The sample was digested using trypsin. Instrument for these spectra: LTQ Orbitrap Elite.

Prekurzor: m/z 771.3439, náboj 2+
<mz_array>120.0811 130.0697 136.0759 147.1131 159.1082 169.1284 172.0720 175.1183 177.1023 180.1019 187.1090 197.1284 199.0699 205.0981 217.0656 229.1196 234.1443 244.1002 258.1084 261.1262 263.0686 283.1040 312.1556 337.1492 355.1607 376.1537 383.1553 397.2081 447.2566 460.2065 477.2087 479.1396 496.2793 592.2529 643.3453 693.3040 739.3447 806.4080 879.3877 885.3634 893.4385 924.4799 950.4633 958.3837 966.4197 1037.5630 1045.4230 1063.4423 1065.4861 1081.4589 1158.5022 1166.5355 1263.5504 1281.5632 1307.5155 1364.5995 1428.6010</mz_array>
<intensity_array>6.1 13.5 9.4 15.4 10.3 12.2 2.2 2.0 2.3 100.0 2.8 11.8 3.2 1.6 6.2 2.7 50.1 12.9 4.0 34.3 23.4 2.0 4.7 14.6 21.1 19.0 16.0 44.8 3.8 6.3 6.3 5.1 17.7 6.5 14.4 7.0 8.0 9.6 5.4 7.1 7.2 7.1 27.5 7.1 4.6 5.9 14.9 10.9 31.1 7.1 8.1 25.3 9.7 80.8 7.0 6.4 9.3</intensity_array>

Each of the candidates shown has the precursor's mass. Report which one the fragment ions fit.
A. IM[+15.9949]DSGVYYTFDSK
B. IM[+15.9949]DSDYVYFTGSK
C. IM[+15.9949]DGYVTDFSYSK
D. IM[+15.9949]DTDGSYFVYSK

The answer is D.

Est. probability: 99%
Interpreted peaks: 120.08 Imm-F; 136.08 Imm-Y; 147.11 y1; 197.13 b2-CH4SO; 234.14 y2; 261.13 b2; 263.07 int M[+15.9949]D; 312.16 b3-CH4SO; 376.15 b3; 397.21 y3; 496.28 y4; 643.35 y5; 739.34 precursor-CH4SO^2; 806.41 y6; 893.44 y7; 950.46 y8; 1065.49 y9; 1166.54 y10; 1263.55 y11-H2O; 1281.56 y11; 1364.60 y12-CH4SO; 1428.60 y12